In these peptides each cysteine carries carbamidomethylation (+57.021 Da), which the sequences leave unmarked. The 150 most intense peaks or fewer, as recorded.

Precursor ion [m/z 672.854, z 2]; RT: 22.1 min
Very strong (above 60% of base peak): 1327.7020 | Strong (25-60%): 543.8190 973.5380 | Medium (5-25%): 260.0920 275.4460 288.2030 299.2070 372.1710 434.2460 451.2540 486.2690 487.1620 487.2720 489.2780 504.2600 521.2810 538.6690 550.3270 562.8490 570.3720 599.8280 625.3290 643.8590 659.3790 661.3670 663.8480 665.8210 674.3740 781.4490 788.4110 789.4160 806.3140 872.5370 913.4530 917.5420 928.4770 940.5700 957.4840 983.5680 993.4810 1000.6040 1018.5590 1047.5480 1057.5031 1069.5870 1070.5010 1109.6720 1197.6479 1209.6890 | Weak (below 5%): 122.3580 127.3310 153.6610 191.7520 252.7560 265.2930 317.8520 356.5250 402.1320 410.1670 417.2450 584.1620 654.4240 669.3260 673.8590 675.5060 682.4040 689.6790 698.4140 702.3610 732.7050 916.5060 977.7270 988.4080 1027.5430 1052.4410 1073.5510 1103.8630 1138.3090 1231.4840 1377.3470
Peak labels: 288.2030 y2, 417.2450 y3, 659.3790 y5, 788.4110 y6, 916.5060 y7, 973.5380 y8, 543.8190 y9++, 372.1710 b3, 928.4770 b8, 1057.5031 b9, 1069.5870 y9-NH3, 1197.6479 y10-H2O, 599.8280 y10-NH3++, 663.8480 precursor-H2O++, 299.2070 internal-IGK
Proposed peptide: EEIGKELEELR (prob. 99%)
Modifications: none; Molecular formula: C57H97N15O22; Monoisotopic mass: 1343.6933 Da; Intensity explained: 29%; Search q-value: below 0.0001; From protein: Apolipoprotein A-IV (APOA4, P06727)

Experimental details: This one is from Homo sapiens. Digestion was done with trypsin. Spectrometer: maXis.